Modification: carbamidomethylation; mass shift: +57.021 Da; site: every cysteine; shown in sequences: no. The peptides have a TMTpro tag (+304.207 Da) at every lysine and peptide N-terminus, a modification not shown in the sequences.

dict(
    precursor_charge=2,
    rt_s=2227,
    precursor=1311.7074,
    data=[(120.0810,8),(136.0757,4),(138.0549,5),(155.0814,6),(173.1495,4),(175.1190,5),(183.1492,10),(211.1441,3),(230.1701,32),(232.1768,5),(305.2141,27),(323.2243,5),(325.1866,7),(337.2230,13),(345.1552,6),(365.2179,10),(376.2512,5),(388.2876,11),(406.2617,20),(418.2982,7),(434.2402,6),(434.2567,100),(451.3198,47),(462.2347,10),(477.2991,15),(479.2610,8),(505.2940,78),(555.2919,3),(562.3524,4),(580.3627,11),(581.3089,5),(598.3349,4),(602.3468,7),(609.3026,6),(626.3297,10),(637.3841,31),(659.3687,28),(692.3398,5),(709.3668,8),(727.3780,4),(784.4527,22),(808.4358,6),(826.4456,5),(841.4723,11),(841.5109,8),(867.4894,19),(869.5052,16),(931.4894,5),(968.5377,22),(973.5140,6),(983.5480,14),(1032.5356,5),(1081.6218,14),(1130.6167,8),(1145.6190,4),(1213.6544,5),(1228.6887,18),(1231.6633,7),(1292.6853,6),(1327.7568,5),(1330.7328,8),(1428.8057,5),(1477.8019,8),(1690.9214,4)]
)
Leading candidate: EAPGPINFTVFLTM[Oxidation]FGEK
Confidence: very high
Competing matches: n/a
Modified residues: oxidation on M14
Monoisotopic mass: 2621.4060 Da
Precursor error: -2.2 ppm
Backbone bonds with an ion: 16 of 17
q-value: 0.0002
Observed mass: 2621.400 Da
Residues the ladder does not order: P5-I6
Matched peaks: 434.2567 is b1+; 505.2940 is b2+; 451.3198 is y1+; 637.3841 is y3+; 659.3687 is b4+; 305.2141 is intact tag; 968.5377 is y6-CH4SO+; 784.4527 is y4+; 406.2617 is a1+; 867.4894 is y5-CH4SO+; 1228.6887 is y8-CH4SO+; 869.5052 is b6+; 477.2991 is a2+; 983.5480 is b7+; 1081.6218 is y7-CH4SO+; 580.3627 is y2+; 626.3297 is int(PGPINF); 183.1492 is int(PI-CO); 365.2179 is int(PGPI); 462.2347 is int(NFTV); 479.2610 is int(PGPIN); 1130.6167 is b8+; 841.5109 is a6+; 120.0810 is imm(F); 1330.7328 is b10+; 1477.8019 is b11+; 1231.6633 is b9+; 602.3468 is b3+; 325.1866 is int(PIN); 155.0814 is int(PG); 1292.6853 is y8+; 1327.7568 is y9-CH4SO+; 1032.5356 is y6+; 931.4894 is y5+; 1213.6544 is b9-H2O+; 1428.8057 is y10-CH4SO+; 1145.6190 is y7+; 562.3524 is y2-H2O+; 211.1441 is int(PI)

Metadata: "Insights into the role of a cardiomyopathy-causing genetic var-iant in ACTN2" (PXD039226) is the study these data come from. Sample from Mus musculus. Recorded for this sample: strain: C57BL/6J; material: embryonic heart ventricle; time: embryonic day 15.5; multiplexed genotypes: wild type and homozygous Actn2 p.Met228Thr (6 each). Peptides were generated by digestion with trypsin. Note that the instrument was Q Exactive HF.